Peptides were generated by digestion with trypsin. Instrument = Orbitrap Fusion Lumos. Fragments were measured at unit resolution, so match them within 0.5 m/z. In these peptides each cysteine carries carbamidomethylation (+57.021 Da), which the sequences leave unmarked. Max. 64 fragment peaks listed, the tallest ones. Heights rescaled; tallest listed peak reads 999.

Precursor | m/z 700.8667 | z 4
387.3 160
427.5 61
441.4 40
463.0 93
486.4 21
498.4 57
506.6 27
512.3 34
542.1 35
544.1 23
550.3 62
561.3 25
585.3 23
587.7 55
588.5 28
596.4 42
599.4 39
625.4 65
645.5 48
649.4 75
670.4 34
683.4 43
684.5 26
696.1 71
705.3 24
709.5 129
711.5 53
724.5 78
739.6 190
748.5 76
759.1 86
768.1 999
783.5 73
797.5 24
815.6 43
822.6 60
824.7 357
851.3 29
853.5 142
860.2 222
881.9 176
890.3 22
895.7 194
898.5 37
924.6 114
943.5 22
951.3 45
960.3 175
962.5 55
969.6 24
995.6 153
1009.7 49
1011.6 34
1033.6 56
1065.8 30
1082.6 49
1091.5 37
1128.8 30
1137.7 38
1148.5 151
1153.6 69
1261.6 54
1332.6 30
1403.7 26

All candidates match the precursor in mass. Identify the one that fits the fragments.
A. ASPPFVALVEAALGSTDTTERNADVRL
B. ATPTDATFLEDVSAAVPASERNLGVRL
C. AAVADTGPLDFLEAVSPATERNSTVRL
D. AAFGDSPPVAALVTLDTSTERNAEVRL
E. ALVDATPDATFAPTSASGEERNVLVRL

A, peptide ASPPFVALVEAALGSTDTTERNADVRL. Matches (b and y ions) = 23 for A, 7 for B, 6 for C, 5 for D and 7 for E.

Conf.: 99%
Marked peaks: {"y14++": 768.1, "y15++": 824.7, "y16++": 860.2, "y17++": 895.7, "y13++": 739.6, "y25+++": 881.9, "y18++": 960.3, "y3+": 387.3, "y14-H2O++": 759.1, "b8+": 783.5, "b12+": 1153.6, "y19++": 1009.7, "b11+": 1082.6, "b6+": 599.4, "b10+": 1011.6}